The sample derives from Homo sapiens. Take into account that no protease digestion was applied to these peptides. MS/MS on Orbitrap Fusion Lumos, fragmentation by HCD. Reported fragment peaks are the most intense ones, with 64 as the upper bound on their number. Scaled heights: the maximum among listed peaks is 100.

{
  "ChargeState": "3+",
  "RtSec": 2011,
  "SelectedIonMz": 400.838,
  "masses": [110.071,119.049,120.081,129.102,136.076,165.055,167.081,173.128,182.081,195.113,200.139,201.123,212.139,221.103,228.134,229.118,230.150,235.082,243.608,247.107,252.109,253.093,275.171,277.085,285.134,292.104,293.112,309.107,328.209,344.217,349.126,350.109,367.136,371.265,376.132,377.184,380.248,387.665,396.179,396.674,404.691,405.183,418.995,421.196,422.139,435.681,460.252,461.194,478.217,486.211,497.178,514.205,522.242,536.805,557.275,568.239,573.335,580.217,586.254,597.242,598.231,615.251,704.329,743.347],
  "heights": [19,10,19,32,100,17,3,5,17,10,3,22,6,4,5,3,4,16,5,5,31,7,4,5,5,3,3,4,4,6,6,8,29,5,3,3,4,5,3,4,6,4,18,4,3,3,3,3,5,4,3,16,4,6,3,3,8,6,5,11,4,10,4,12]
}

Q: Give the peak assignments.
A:
- imm. H, 110.07
- imm. F, 120.08
- imm. Y, 136.08
- y1+, 182.08
- int. TK-H2O, 212.14
- int. TK, 230.15
- b2-NH3+, 235.08
- b2+, 252.11
- int. HD, 253.09
- int. M[+15.9949]E, 277.09
- y2-H2O+, 293.11
- b3-H2O+, 349.13
- b3-NH3+, 350.11
- b3+, 367.14
- int. TKM[+15.9949], 377.18
- int. KM[+15.9949]E, 405.18
- a4+, 486.21
- b4-NH3+, 497.18
- b4+, 514.21
- y4-H2O+, 568.24
- y4+, 586.25
- b5-H2O+, 597.24
- b5-NH3+, 598.23
- b5+, 615.25
- b6+, 743.35

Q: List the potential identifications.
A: {"NHDFTKM[+15.9949]EY": "99%"}

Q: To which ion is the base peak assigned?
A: The ion at m/z 136.076 is imm. Y, corresponding to the immonium ion of tyrosine.